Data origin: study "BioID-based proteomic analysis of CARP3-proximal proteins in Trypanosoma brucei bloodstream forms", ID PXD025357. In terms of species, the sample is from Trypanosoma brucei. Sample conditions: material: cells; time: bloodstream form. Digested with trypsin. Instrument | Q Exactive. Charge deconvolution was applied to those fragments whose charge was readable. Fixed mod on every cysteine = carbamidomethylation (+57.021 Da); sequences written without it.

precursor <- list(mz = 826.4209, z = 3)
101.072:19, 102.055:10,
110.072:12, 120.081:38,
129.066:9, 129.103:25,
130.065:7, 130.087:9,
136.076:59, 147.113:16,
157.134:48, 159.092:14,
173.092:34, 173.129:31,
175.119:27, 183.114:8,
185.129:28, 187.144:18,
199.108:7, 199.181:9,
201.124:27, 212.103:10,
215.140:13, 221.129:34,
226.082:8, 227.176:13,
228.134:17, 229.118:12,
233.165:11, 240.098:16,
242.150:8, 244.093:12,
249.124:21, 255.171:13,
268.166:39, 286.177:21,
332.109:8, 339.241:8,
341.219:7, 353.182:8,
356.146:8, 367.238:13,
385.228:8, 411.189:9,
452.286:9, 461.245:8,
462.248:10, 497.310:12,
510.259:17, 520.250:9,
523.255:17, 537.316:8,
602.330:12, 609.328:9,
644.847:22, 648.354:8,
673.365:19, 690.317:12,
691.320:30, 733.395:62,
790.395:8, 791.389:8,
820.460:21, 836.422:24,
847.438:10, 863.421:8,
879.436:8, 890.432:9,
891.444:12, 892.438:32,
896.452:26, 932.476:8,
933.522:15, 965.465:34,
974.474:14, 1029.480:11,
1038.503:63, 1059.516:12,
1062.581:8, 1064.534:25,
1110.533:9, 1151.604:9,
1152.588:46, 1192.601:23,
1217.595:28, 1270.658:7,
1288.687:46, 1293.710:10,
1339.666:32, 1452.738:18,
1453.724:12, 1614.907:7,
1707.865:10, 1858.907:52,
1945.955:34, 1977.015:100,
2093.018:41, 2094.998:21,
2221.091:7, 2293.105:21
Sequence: AITVFSPDGHLFQVEYAQEAVR (secure, 99%)
PTMs: none; Error: +0.9 ppm; Bonds covered: 14 of 21; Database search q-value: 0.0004; From protein: Proteasome subunit alpha type-7 (PSA4, Q9NDA2); Location: 6-27; Protein's organism: Trypanosoma brucei; Order not shown by the fragments: A1-I2, P7-H10, Q18-V21
Peak identities: imm. Q (101.07) | imm. E (102.06) | imm. H (110.07) | imm. F (120.08) | imm. Y (136.08) | a2 (157.13) | y1 (175.12) | b2 (185.13) | b3-H2O (268.17) | b3 (286.18) | b4-H2O (367.24) | int. PDGHL (520.25) | y5 (602.33) | y6 (673.37) | y7 (836.42) | y8 (965.47) | y18-NH3²⁺ (1038.50) | y9 (1064.53) | y10 (1192.60) | y11 (1339.67) | y12 (1452.74) | y16 (1858.91) | y17 (1945.96) | y18 (2093.02) | y20 (2293.11)